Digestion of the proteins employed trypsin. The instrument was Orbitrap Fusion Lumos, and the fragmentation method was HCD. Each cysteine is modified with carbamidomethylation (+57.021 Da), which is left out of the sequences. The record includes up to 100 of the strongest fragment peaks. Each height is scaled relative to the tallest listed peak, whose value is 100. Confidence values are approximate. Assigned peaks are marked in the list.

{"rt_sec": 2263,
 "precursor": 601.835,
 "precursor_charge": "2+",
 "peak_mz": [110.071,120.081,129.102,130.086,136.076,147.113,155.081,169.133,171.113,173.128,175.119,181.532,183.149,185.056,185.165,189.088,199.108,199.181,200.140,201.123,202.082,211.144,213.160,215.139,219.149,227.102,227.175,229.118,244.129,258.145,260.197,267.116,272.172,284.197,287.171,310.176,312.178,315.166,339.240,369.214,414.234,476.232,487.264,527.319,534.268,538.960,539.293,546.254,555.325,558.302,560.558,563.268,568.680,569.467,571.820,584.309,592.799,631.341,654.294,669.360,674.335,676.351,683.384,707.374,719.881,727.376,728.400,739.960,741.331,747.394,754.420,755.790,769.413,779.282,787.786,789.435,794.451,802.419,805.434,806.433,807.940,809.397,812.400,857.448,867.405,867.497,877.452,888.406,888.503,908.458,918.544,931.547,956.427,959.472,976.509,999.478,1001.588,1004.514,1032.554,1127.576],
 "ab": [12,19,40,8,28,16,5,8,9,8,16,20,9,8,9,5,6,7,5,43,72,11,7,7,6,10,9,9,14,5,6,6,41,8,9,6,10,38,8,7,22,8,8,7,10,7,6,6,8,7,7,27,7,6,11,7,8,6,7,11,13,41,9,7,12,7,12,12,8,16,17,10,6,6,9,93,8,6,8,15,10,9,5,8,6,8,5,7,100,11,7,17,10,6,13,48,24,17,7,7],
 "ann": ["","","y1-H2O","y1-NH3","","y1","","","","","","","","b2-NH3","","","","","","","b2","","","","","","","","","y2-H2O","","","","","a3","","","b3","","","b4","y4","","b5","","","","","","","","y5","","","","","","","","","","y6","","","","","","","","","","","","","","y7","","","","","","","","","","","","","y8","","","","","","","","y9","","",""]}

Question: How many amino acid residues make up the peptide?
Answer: 11 residues.

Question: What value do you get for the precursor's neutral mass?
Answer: Result 1201.655 Da; calc: (m/z − 1.00728) × 2.

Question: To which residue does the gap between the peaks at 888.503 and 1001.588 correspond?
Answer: The gap amounts to 113.085; the matching residue is leucine or isoleucine (L/I) at residue mass 113.084.

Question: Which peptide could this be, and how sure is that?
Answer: SNIVLLSAEEK
Match confidence: 0.99

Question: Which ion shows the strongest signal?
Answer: At m/z 888.503 the ion is y8, which denotes the last 8 residues (VLLSAEEK), charge 1+.